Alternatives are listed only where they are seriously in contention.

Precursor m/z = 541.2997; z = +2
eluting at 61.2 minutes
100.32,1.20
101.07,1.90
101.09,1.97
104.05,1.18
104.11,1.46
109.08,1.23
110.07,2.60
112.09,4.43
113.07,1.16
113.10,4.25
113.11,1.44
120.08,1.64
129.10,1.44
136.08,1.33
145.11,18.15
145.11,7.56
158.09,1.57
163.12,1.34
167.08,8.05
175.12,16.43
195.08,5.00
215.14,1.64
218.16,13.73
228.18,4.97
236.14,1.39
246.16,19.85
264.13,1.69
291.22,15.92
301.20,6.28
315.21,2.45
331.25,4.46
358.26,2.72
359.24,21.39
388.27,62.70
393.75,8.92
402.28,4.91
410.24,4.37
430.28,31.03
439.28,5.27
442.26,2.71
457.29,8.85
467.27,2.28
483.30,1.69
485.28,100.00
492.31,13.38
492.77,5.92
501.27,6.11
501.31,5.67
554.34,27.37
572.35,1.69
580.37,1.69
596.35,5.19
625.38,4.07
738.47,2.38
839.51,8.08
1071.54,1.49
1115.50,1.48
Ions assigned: 291.22 = y1 +K(+144.10); 388.27 = y2 +P; 246.16 = b1 +(+144.10)-T; 359.24 = b2 +L; 430.28 = b3 +A; 457.29 = y3-H3PO4; 554.34 = y4-H3PO4; 625.38 = y5-H3PO4; 738.47 = y6-H3PO4; 596.35 = b5-H3PO4; 218.16 = a1; 331.25 = a2; 402.28 = a3; 492.31 = precursor-H3PO4++; 145.11 = whole tag
Possible peptides: {"(+144.10)-TLAPS(+79.97)PK(+144.10)": "near certain, 99%"}
Modifications: an iTRAQ 4-plex tag on the N-terminus, phosphorylation on S5 and an iTRAQ 4-plex tag on K7
Elemental formula: C40[13C]6H81N10[15N]2O15P
Bonds covered: 5 of 6
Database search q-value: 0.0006
Order taken from the database: P4-S5

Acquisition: Origin (species): Mus musculus. The sample: material: primary astrocytes; extract: singly phosphorylated peptides; fraction: 2. The peptides result from digestion with trypsin. Instrument | Q Exactive.